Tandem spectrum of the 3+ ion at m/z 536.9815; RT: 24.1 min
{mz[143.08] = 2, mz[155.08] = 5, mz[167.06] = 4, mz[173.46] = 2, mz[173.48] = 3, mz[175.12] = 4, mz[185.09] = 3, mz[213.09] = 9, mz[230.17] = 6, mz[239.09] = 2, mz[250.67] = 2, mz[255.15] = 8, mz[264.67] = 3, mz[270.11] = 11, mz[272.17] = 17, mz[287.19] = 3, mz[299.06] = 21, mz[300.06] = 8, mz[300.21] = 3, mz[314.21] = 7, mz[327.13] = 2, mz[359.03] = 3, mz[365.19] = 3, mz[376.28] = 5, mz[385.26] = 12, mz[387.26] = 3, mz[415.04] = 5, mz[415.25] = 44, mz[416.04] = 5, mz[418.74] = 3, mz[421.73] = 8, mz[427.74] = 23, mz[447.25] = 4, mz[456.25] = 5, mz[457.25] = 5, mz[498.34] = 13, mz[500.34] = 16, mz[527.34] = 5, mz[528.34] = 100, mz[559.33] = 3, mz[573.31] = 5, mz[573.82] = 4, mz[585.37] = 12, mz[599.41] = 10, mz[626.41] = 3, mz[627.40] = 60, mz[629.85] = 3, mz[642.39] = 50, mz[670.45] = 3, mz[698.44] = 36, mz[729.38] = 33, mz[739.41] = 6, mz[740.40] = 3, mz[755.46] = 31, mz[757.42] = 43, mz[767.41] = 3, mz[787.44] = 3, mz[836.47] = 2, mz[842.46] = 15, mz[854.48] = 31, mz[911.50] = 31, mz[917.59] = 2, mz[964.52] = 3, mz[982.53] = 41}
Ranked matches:
- [TMT6plex]-GQLVAGPDGSLLPR - 99%
PTMs: a TMT 6/10/11-plex tag on the N-terminus
Elemental formula: C68[13C]4H122N19[15N]O21
Mass error: +1.8 ppm
Share of listed intensity explained: 79%
Taxon: Chlamydomonas reinhardtii
Neutral mass: 1607.923 Da
Order not shown by the fragments: none
Fragment assignments:
528.34	b3
627.40	b4
642.39	y6
415.25	b2
757.42	y7
982.53	y10
698.44	b5
911.50	y9
755.46	b6
854.48	y8
427.74	y8^2+
272.17	y2
500.34	a3
498.34	y4
585.37	y5
385.26	y3
270.11	internal GPD
599.41	a4
213.09	internal PD
255.15	y2-17
739.41	y7-18
230.17	cleaved tag
155.08	internal GP
456.25	y9^2+
447.25	y9-18^2+
175.12	y1
387.26	a2
670.45	a5
418.74	y8-18^2+
964.52	y10-18
185.09	internal PD-28
287.19	b1
836.47	y8-18
327.13	internal GPDG

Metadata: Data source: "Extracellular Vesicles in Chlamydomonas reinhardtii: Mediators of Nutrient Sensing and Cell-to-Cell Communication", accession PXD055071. The sample was prepared from Chlamydomonas reinhardtii. Sample conditions: material: extracellular vesicles from culture medium. The proteins had been digested by trypsin. Setup: Orbitrap Fusion, HCD.